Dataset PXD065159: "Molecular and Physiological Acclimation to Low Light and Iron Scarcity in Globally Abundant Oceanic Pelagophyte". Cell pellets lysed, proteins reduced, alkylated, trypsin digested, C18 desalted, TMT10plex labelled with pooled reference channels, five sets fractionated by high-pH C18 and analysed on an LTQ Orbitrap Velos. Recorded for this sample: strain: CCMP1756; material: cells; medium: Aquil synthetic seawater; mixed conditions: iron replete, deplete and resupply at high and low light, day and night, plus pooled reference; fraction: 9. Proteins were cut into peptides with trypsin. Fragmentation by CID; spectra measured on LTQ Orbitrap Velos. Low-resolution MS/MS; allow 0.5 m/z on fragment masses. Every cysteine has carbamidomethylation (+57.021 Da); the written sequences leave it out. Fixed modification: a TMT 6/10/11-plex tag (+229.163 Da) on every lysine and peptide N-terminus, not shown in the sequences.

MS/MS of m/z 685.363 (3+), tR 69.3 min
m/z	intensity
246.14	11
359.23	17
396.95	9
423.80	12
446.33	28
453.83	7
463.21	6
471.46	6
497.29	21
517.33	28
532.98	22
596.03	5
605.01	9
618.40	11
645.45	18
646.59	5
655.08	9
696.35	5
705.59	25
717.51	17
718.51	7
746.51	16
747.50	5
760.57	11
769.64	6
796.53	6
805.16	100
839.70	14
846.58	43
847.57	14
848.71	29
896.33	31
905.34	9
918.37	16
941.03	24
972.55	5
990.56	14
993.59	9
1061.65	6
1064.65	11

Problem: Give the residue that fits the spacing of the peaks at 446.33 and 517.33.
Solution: The gap comes to 71.00. The residue that fits is alanine (A), residue mass 71.04.

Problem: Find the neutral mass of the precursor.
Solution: Applying (m/z − 1.00728) × 3 yields 2053.067 Da.

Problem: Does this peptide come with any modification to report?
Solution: No reportable modification.

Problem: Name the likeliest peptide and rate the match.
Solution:
* GIAFVEFADETQASLAR	firm

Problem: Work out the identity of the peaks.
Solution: 805.16 (b13++); 846.58 (b6); 896.33 (b15-H2O++); 848.71 (b14++); 446.33 (y4); 517.33 (y5); 705.59 (b11++); 532.98 (b8++); 497.29 (b7++); 645.45 (y6); 717.51 (b5); 359.23 (y3); 746.51 (y7); 839.70 (b14-H2O++); 847.57 (b6 13C); 990.56 (y9); 423.80 (b6++); 760.57 (b12-H2O++); 246.14 (y2); 618.40 (b4); 1064.65 (b8); 655.08 (b10++); 605.01 (y11++); 993.59 (b7); 905.34 (b15++); 718.51 (b5 13C); 471.46 (b3); 1061.65 (y10); 769.64 (b12++); 747.50 (y7 13C); 696.35 (b11-H2O++); 972.55 (y9-H2O); 646.59 (y6 13C); 596.03 (y11-H2O++)

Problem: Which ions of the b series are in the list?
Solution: b3, b4, b5, b6, b7, b8, b10, b11, b12, b13, b14 and b15.

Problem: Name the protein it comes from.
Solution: RRM domain-containing protein (PECAL_6P05510, A0A8J2X4I1), residues 179 to 195.

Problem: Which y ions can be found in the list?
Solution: y2, y3, y4, y5, y6, y7, y9, y10 and y11.

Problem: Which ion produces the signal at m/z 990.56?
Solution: m/z 990.56: y9, the last 9 residues (DETQASLAR), charge 1+.